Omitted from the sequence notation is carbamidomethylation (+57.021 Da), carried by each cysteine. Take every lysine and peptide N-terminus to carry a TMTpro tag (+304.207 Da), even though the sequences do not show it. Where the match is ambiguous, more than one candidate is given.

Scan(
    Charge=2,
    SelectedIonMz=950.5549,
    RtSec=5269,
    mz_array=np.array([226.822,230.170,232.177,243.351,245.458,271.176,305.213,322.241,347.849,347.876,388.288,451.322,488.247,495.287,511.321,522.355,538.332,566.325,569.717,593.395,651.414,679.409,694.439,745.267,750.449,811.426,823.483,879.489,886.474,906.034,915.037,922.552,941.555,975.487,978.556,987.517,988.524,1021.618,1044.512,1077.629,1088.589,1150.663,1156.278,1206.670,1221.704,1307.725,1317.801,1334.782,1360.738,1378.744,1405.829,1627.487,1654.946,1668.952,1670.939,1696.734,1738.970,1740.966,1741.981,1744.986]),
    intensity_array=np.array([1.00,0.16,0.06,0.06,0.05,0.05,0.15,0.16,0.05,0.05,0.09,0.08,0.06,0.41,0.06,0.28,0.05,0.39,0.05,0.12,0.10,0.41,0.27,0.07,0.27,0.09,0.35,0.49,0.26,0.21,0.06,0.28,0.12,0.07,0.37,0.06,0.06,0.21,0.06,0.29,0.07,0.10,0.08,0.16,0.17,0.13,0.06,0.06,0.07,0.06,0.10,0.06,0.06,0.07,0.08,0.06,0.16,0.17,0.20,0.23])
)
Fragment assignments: y2 at 522.355, y3 at 593.395, y4 at 694.439, y5 at 823.483, y6 at 922.552, y7 at 1021.618, y7++ at 511.321, y8 at 1150.663, y9 at 1221.704, y10 at 1334.782, y11 at 1405.829, b1 at 495.287, b2 at 566.325, b3 at 679.409, b4 at 750.449, b5 at 879.489, b6 at 978.556, b7 at 1077.629, b8 at 1206.670, b9 at 1307.725, b10 at 1378.744, b11++ at 906.034, b10-H2O at 1360.738, a2 at 538.332, a3 at 651.414, prec-H2O++ at 941.555, whole tag at 305.213
Proposed peptide: W(+3.99)ALAEVVETAKA (90%)
Modifications: oxidation to kynurenine on W1 | Chemical formula: C74[13C]14H144N16[15N]4O25 | Calculated mass: 1899.0963 Da | Bonds covered: 11 of 11 | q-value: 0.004 | Residues the ladder does not order: none

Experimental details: Peptides were generated by digestion with trypsin. Measured on Orbitrap Fusion Lumos.